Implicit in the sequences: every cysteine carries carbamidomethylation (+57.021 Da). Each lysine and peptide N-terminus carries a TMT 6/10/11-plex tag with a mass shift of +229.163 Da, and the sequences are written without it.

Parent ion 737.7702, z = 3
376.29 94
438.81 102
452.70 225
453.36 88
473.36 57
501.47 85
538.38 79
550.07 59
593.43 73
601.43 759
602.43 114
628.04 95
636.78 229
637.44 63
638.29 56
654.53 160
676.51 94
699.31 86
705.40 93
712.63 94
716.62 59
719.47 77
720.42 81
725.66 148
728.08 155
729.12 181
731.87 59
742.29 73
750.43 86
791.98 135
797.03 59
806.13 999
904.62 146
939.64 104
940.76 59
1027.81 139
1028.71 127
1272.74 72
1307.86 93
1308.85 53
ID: TSKEPPSSPLQPQK [99%]
Mods: only the fixed ones
Molecular formula: C90[13C]12H170N21[15N]3O29
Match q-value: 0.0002
Source protein: La-related protein 4B (LARP4B, Q92615)
Position in protein: 657-670
Taxon: Homo sapiens
Neutral mass: 2210.289 Da
Stretches of unproven order: T1-E4, P9-L10, P12-Q13
Peaks accounted for:
ion	m/z
y1	376.29
b4(2+)	452.70
b5(2+)	501.47
b6(2+)	550.07
b7(2+)	593.43
y3	601.43
y3 iso1	602.43
b8-H2O(2+) or y13(3+)	628.04
b8(2+)	636.78
y10(2+)	654.53
b9-H2O(2+)	676.51
precursor-H2O(3+)	731.87
b10(2+)	742.29
b11-H2O(2+)	797.03
b11(2+)	806.13
b4	904.62
y6	939.64
y6 iso1	940.76
b8	1272.74
y10	1307.86
y10 iso1	1308.85

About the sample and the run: The sample under study is from Homo sapiens. The peptides result from digestion with trypsin. The instrument in this experiment was Orbitrap Fusion Lumos; ions were fragmented by CID. Expect fragment mass errors of up to 0.5 m/z.